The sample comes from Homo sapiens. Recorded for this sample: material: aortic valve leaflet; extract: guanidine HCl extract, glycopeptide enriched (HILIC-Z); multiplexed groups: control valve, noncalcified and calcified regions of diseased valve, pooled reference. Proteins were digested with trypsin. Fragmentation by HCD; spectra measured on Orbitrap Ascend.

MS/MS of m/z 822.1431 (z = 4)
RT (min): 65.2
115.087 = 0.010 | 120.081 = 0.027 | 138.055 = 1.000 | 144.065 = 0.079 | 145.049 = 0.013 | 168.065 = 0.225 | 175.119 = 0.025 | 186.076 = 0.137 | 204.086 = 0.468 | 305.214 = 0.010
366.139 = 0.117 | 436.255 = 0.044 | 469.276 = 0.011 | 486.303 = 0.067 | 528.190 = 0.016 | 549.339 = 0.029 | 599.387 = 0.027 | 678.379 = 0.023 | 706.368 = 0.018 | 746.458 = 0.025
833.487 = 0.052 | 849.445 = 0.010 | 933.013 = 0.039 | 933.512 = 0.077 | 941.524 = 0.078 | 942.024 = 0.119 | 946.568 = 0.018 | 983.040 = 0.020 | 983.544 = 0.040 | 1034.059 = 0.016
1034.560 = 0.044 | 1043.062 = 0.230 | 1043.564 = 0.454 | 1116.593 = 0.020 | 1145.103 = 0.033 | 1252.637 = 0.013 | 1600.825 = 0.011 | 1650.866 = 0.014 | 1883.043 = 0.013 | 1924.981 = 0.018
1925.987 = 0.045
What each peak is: {"120.08": "F immonium", "138.06": "oxonium HexNAc fragment", "144.07": "oxonium HexNAc fragment", "168.07": "oxonium HexNAc-2H2O", "175.12": "y1", "186.08": "oxonium HexNAc-H2O", "204.09": "oxonium HexNAc", "305.21": "cleaved tag", "366.14": "oxonium HexHexNAc", "436.26": "b1", "469.28": "y4-NH3", "486.30": "y4", "528.19": "oxonium Hex2HexNAc", "549.34": "b2", "599.39": "y5", "678.38": "b3", "746.46": "y6", "833.49": "y7", "849.45": "b5", "941.52": "Y0++", "942.02": "Y0++ isotope", "946.57": "y8", "1043.06": "Y1++", "1043.56": "Y1++ isotope"}
Candidates: {"(tmtpro)-MIENGSLSFLPTLR, glycosylated (about 1404 Da of glycan, composition uncertain)": "90%"}